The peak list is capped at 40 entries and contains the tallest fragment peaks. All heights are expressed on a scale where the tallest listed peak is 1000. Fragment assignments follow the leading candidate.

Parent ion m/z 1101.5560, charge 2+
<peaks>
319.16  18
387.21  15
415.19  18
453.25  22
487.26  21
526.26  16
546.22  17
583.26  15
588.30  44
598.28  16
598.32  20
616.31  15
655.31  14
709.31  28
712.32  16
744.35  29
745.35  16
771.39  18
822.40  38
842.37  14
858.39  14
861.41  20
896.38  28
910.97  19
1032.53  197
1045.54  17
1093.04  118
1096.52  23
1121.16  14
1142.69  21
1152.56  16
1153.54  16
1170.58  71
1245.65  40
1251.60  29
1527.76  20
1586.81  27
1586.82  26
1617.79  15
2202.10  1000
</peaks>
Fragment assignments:
319.16,y3
598.28,b6-H2O
655.31,b7-H2O
744.35,b8
822.40,y7
858.39,b9
1032.53,y9
1093.04,precursor-NH3^2
1152.56,b12-H2O
1153.54,b12-NH3
1170.58,b12
1245.65,y11
1527.76,b15
1586.82,y15
2202.10,precursor
Top hit: NATVETGANVNVPLFINEGDK
Posterior probability: 0.90
Molecular formula: C95H152N26O34
Precursor error: +0.5 ppm
Share of listed intensity explained: 76%
Organism: Flavobacterium johnsoniae
Observed mass: 2201.097 Da
Order not shown by the fragments: N1-T6, G7-A8, N11-V12, P13-L14, I16-E18, G19-K21

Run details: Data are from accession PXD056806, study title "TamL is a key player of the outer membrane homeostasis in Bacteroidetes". Sample source (organism): Flavobacterium johnsoniae. Sample conditions: medium: CYE medium. Protein cleavage by trypsin. Which instrument? timsTOF Pro.